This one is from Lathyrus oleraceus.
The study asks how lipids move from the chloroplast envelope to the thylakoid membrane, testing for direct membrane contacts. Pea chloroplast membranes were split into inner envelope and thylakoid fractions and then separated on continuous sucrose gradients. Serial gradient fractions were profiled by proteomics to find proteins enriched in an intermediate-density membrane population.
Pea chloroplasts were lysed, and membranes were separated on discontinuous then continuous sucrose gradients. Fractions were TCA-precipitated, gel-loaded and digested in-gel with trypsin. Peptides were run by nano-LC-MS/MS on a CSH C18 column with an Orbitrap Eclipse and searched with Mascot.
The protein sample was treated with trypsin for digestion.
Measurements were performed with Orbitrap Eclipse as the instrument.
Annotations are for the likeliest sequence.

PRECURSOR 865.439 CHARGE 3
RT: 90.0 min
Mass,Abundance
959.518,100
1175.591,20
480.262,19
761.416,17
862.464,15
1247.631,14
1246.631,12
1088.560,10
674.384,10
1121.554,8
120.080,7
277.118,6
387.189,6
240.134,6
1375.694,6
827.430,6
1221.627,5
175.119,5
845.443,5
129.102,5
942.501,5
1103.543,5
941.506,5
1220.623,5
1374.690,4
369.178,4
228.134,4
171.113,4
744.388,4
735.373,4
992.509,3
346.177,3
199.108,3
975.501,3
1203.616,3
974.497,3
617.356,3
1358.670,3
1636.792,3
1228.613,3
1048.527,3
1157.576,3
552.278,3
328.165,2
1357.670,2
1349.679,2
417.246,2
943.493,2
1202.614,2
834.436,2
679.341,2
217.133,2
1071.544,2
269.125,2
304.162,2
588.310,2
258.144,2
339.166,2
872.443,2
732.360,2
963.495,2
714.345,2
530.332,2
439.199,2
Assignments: 175.119 y1 +R, 304.162 y2 +E, 417.246 y3 +L, 530.332 y4 +L, 674.384 y6 +GS, 761.416 y7 +S, 862.464 y8 +T, 959.518 y9 +P, 480.262 y9++, 1088.560 y10 +E, 1175.591 y11 +S, 1246.631 y12 +A, 1374.690 y13 +Q, 258.144 b2 +EK, 387.189 b3 +E, 732.360 b6 +PFT, 845.443 b7 +L, 992.509 b8 +F, 1121.554 b9 +E, 1220.623 b10 +V, 744.388 y7-NH3, 941.506 y9-H2O, 1157.576 y11-H2O, 1228.613 y12-H2O, 1357.670 y13-NH3, 679.341 y13-NH3++, 240.134 b2-H2O, 369.178 b3-H2O, 714.345 b6-H2O, 827.430 b7-H2O, 974.497 b8-H2O, 1103.543 b9-H2O, 552.278 b9-H2O++, 1202.614 b10-H2O, 171.113 internal PT-CO, 199.108 internal PT, 228.134 internal VQ, 277.118 internal FE, 328.165 internal PFT-H2O, 346.177 internal PFT, 735.373 internal PFTLFE, 120.080 imm F, 942.501 y9-H2O isotope, 975.501 b8-H2O isotope, 1203.616 b10-H2O isotope, 1221.627 b10 isotope, 1247.631 y12 isotope, 1358.670 y13-NH3 isotope, 1375.694 y13 isotope
ID: EKEPFTLFEVQASEPTSGSLLER [confident]
Molecular formula: C115H180N28O40; Calculated mass: 2593.2912 Da; Explained intensity: 91%; Bond coverage: 18 of 22; Protein's organism: Pisum sativum